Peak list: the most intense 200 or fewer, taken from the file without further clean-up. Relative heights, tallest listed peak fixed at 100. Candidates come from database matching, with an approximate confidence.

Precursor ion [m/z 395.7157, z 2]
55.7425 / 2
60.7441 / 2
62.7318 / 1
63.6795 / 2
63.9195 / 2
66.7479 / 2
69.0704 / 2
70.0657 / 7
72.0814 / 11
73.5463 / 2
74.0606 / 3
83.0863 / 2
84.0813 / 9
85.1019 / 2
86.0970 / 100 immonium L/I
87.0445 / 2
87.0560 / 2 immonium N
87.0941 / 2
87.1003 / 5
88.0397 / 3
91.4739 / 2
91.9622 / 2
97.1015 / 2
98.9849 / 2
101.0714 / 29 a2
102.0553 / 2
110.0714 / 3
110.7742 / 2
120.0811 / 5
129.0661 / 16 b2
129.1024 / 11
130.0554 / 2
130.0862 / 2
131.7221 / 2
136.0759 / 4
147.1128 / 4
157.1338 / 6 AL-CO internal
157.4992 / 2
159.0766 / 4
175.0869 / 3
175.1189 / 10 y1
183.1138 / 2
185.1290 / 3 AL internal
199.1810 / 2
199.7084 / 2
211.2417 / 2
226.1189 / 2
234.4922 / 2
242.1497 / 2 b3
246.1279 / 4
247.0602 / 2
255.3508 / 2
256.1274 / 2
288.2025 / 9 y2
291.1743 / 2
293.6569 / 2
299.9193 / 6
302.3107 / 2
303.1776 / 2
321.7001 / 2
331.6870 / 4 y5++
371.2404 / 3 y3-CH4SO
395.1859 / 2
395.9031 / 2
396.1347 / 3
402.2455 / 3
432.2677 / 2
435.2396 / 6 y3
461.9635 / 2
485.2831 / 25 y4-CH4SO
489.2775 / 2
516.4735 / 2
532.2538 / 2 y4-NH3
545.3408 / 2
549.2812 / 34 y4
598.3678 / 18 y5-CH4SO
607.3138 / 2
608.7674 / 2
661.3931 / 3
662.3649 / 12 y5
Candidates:
  GALNM[+15.9949]LR [very strong]
Calculated mass: 789.4167 Da | Error: +0.2 ppm | Explained intensity: 61% | Bond coverage: 5 of 6 | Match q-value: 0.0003 | Stretches of unproven order: G1-A2

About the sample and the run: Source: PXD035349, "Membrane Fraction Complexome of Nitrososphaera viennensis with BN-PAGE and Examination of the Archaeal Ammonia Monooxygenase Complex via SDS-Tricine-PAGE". organism=Nitrososphaera viennensis EN76. Conditions of this sample: strain: EN76; material: membrane fraction; medium: freshwater medium with ammonium chloride and pyruvate; setting: continuous bioreactor culture; extract: n-dodecyl-beta-D-maltoside solubilised membrane proteins, gel bands. Protein digestion was performed with trypsin. Instrument | Q Exactive HF. Where isotope peaks gave a fragment's charge, it was converted to its singly charged m/z.